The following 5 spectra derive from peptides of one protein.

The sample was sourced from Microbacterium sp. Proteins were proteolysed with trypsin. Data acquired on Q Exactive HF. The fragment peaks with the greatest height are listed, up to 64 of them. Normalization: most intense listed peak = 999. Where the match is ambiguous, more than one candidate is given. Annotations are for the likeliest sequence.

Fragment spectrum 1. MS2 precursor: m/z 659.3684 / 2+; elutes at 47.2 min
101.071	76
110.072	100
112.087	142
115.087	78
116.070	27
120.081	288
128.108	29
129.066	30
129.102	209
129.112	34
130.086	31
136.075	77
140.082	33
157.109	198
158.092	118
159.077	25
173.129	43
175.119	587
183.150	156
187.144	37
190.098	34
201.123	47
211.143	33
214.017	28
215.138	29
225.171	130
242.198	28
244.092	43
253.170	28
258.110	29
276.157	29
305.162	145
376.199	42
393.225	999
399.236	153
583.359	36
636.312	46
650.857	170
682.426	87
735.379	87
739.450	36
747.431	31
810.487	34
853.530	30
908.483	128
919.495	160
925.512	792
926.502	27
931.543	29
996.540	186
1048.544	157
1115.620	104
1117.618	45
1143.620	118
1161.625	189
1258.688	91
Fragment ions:
- 101.071: GA-CO internal
- 112.087: Imm-R-NH3
- 120.081: Imm-F
- 129.066: GA internal
- 129.112: a1
- 157.109: y1-H2O
- 158.092: y1-NH3
- 175.119: y1
- 242.198: a2
- 244.092: GAD internal
- 253.170: b2-NH3
- 258.110: ADA internal
- 305.162: y2-NH3
- 376.199: y3-NH3
- 393.225: y3
- 399.236: b3
- 583.359: b5
- 636.312: y6
- 650.857: p-NH3 2+
- 682.426: b6
- 735.379: y7
- 739.450: b7
- 810.487: b8
- 908.483: b9-NH3
- 919.495: y9
- 925.512: b9
- 996.540: b10
- 1048.544: y10
- 1115.620: a11
- 1143.620: b11
- 1161.625: y11
Possible peptides: {"RIEALVGADAFR": "almost certain"}

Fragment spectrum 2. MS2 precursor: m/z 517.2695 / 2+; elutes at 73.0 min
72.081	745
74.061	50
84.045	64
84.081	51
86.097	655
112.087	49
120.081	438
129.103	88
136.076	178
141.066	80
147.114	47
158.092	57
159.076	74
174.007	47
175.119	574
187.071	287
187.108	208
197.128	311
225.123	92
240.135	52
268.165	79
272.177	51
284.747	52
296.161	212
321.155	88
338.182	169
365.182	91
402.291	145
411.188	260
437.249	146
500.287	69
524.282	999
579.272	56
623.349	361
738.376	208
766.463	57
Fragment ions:
- 72.081: Imm-V
- 84.045: a1
- 86.097: Imm-L/I
- 112.087: Imm-R-NH3
- 136.076: Imm-Y
- 158.092: y1-NH3
- 159.076: AD-CO internal
- 175.119: y1
- 187.071: AD internal
- 187.108: VS internal
- 197.128: a2
- 225.123: b2
- 268.165: a3
- 296.161: b3
- 321.155: y2-NH3
- 338.182: y2
- 411.188: b4
- 437.249: y3
- 524.282: y4
- 579.272: b6-H2O
- 623.349: y5
- 738.376: y6
Possible peptides: {"(-17.03)-QLADVSVYR": "almost certain"}

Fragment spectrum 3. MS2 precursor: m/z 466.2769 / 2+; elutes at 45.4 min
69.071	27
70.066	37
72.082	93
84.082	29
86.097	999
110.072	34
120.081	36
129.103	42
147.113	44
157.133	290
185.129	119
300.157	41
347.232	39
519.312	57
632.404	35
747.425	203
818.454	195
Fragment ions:
- 84.082: Imm-K-NH3
- 86.097: Imm-L/I
- 129.103: y1-H2O
- 147.113: y1
- 157.133: a2
- 185.129: b2
- 300.157: b3
- 347.232: y3
- 519.312: y5
- 632.404: y6
- 747.425: y7
- 818.454: y8
Possible peptides: {"IADLTASLK": "almost certain"}

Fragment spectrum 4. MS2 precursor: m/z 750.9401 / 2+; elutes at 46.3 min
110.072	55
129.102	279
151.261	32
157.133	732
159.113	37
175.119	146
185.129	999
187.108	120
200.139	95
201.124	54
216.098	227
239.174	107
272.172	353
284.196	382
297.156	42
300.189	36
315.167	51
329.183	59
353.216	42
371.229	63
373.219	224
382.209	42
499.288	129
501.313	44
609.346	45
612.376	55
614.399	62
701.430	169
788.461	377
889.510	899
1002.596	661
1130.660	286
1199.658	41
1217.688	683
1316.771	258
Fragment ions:
- 157.133: a2
- 159.113: VS-CO internal
- 175.119: y1
- 185.129: b2
- 187.108: VS internal
- 201.124: SL internal
- 216.098: SQ internal
- 272.172: y2
- 284.196: b3
- 297.156: VSQ-H2O internal
- 315.167: VSQ internal
- 329.183: SQL internal
- 353.216: b4-H2O
- 371.229: b4
- 373.219: y3
- 499.288: b5
- 501.313: y4
- 609.346: y11 2+
- 612.376: b6
- 614.399: y5
- 701.430: y6
- 788.461: y7
- 889.510: y8
- 1002.596: y9
- 1130.660: y10
- 1217.688: y11
Possible peptides: {"AIVSQLTSSLKTPR": "almost certain"}

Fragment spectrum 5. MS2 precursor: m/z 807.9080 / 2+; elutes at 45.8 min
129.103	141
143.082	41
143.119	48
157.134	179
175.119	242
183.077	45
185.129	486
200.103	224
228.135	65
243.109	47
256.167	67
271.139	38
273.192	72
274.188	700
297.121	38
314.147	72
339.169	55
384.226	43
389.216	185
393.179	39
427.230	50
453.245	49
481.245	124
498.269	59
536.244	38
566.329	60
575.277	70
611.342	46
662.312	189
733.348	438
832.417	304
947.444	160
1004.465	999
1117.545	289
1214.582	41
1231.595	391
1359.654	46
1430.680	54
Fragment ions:
- 143.082: AA internal
- 157.134: a2
- 175.119: y1
- 185.129: b2
- 200.103: AQ internal
- 228.135: NL internal
- 243.109: QN internal
- 256.167: b3
- 271.139: AAQ internal
- 274.188: y2
- 314.147: AQN internal
- 384.226: b4
- 389.216: y3
- 427.230: AQNL internal
- 481.245: b5-NH3
- 498.269: b5
- 575.277: y5
- 662.312: y6
- 733.348: y7
- 832.417: y8
- 947.444: y9
- 1004.465: y10
- 1117.545: y11
- 1231.595: y12
- 1359.654: y13
- 1430.680: y14
Possible peptides: {"LAAQNLGDVASADDVR": "almost certain"}

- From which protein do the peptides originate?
  Alanine--tRNA ligase (alaS, A0AAD3X4U3, Microbacterium maritypicum).

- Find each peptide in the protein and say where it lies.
  QLADVSVYR (446-454), RIEALVGADAFR (702-713), AIVSQLTSSLKTPR (720-733), IADLTASLK (740-748), LAAQNLGDVASADDVR (781-796).

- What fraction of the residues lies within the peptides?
  In residues: 60 of 886, or 7%.